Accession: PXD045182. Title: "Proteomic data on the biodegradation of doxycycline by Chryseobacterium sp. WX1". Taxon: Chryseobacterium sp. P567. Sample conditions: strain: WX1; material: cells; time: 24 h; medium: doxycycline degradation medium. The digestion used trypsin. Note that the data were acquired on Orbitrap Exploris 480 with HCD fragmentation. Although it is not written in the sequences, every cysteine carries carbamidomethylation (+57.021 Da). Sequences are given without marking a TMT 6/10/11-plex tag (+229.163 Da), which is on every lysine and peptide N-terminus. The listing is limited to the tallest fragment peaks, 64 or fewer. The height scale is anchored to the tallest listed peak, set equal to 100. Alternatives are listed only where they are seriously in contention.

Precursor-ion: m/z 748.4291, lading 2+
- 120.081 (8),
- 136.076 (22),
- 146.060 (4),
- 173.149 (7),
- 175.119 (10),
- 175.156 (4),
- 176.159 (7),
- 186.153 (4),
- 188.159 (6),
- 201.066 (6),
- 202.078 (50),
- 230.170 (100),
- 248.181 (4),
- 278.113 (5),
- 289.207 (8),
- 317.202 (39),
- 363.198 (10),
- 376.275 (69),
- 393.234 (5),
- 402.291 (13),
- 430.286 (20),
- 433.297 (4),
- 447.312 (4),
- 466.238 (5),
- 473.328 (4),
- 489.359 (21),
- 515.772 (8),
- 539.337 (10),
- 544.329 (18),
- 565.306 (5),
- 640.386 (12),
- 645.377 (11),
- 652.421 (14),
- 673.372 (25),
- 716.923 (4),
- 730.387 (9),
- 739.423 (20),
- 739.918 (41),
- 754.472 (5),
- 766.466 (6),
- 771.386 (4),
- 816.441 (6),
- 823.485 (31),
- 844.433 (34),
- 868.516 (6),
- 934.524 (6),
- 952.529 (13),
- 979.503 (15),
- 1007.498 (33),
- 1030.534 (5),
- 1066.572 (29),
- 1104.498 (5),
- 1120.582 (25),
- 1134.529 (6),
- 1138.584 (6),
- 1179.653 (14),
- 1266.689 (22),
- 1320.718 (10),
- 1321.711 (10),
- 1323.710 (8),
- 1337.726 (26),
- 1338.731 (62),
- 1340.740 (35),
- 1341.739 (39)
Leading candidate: SINEGNYIK [very strong, 99%]
Modified residues: only the fixed ones; Chemical formula: C61[13C]8H112N14[15N]2O20; Calculated mass: 1494.8448 Da; Explained intensity: 60%; Backbone bonds with an ion: 8 of 8; Neutral mass: 1494.844 Da
Fragment matches:
* 230.170 = intact tag
* 376.275 = y(1)
* 739.918 = parent-NH3 2+
* 317.202 = b(1)
* 844.433 = b(6)
* 1007.498 = b(7)
* 823.485 = y(5)
* 1066.572 = y(7)
* 1120.582 = b(8)
* 673.372 = b(4)
* 136.076 = imm. Y
* 489.359 = y(2)
* 430.286 = b(2)
* 739.423 = parent-H2O 2+
* 544.329 = b(3)
* 979.503 = a(7)
* 652.421 = y(3)
* 1179.653 = y(8)
* 952.529 = y(6)
* 402.291 = a(2)
* 645.377 = a(4)
* 730.387 = b(5)
* 289.207 = a(1)
* 934.524 = y(6)-H2O
* 766.466 = y(4)
* 816.441 = a(6)
* 278.113 = int(NY)